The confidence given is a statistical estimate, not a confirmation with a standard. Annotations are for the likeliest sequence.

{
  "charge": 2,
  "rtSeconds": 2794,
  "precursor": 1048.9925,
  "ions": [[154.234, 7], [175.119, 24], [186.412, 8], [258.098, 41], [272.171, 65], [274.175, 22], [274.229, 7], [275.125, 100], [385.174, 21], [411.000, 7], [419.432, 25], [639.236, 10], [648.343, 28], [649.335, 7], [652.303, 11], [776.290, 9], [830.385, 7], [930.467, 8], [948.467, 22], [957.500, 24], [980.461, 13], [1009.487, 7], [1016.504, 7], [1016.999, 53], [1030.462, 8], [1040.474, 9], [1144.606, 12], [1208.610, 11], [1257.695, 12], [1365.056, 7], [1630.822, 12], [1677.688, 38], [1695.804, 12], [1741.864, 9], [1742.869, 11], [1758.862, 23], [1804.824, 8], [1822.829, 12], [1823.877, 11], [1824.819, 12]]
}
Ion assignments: 175.119: y1, 275.125: b2, 385.174: b3-H2O, 648.343: y5, 776.290: b6, 948.467: y16-CH4SO²⁺, 980.461: y16²⁺, 1040.474: parent-NH3²⁺, 1144.606: y10-CH4SO, 1208.610: y10, 1257.695: y11-CH4SO, 1758.862: y15-CH4SO, 1822.829: y15
Match: HHQEEDITIM(ox)QAPQFTR
Confidence: 90%
PTMs: oxidation on M10 | Chemical formula: C89H137N27O30S | Calculated monoisotopic mass: 2095.9745 Da | Error: -1.9 ppm | Intensity explained: 40% | Backbone bonds with an ion: 6 of 16 | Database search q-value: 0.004 | Protein match: Titin (sls, Q9I7U4) | Location: 1279-1295

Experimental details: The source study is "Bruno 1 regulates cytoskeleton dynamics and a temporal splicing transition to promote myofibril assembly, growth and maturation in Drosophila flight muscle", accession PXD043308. Sample from Drosophila melanogaster. Proteins were proteolysed with trypsin. How were the spectra acquired? On Q Exactive HF, using HCD.